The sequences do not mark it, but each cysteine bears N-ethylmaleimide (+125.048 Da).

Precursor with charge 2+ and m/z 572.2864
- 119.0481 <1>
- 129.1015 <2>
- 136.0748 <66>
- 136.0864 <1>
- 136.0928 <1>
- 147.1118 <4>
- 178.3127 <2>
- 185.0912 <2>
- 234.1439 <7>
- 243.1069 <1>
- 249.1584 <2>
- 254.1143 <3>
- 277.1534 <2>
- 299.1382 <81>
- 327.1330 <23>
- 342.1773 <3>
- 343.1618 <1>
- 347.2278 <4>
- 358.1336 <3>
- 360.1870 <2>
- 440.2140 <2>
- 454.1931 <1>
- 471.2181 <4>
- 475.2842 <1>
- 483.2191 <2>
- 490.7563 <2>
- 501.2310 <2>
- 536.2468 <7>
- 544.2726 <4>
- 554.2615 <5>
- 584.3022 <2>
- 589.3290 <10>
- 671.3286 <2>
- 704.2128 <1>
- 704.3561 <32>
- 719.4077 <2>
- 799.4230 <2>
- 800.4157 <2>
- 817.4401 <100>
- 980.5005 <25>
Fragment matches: 817.4401 y(7), 299.1382 a(2), 136.0748 immonium Y, 704.3561 y(6), 980.5005 y(8), 327.1330 b(2), 589.3290 y(5), 234.1439 y(2), 471.2181 internal LDNQ, 147.1118 y(1), 347.2278 y(3), 358.1336 internal DNQ, 249.1584 internal YL-CO, 799.4230 y(7)-H2O, 490.7563 y(8)++, 800.4157 y(7)-NH3, 440.2140 b(3), 129.1015 y(1)-H2O, 277.1534 internal YL, 475.2842 y(4), 343.1618 internal LDN, 243.1069 internal NQ
Top candidate: YYLDNQLSK [confident, 99%]
Modified residues: none
Share of listed intensity explained: 90%
Cleavages seen: 8 of 8

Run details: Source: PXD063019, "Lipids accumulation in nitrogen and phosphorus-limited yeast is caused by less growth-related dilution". Species listed for the study: Yarrowia lipolytica and Rhodotorula toruloides. Sample details: strain: IFO0880; material: cells; method: label-free data-dependent acquisition, Orbitrap Fusion Lumos. The protein sample was treated with trypsin for digestion. Method used for fragmentation: HCD.